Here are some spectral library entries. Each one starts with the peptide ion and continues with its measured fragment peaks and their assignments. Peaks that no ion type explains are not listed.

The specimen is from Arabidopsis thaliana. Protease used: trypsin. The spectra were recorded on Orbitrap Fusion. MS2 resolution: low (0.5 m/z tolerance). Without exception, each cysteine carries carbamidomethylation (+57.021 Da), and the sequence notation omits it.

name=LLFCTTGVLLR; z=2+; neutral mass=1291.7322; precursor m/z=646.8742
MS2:
120.25 → 80 (imm(F))
175.19 → 72 (y1)
199.32 → 93 (a2)
227.25 → 86 (b2)
371.49 → 24 (y7-H2O^2)
374.35 → 27 (b3)
401.33 → 28 (y3)
460.42 → 76 (y8^2)
534.00 → 53 (y9^2)
637.78 → 36 (precursor-H2O^2)
658.59 → 36 (y6)
718.44 → 40 (b6-H2O)
759.55 → 82 (y7)
760.49 → 46 (y7 iso1)
919.57 → 81 (y8)
920.55 → 47 (y8 iso1)
1066.68 → 100 (y9)
1067.61 → 55 (y9 iso1)
1179.76 → 11 (y10)
Est. probability: 99%

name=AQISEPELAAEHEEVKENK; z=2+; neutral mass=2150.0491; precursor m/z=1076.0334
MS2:
147.10 → 5 (y1)
183.05 → 13 (b2-NH3)
200.08 → 72 (b2)
261.26 → 12 (y2)
313.25 → 23 (b3)
382.20 → 18 (b4-H2O)
390.11 → 15 (y3)
400.23 → 10 (b4)
511.20 → 29 (b5-H2O)
518.36 → 24 (y4)
529.28 → 24 (b5)
617.53 → 17 (y5)
812.03 → 100 (y14^2)
919.87 → 43 (y16^2)
976.64 → 40 (y17^2)
1121.49 → 24 (b11-H2O)
1141.49 → 27 (y9)
1212.68 → 24 (y10)
1266.58 → 27 (y11-NH3)
1396.90 → 13 (y12)
1397.87 → 14 (y12 iso1)
1405.54 → 9 (b13)
1622.92 → 40 (y14)
1623.84 → 42 (y14 iso1)
Est. probability: 99%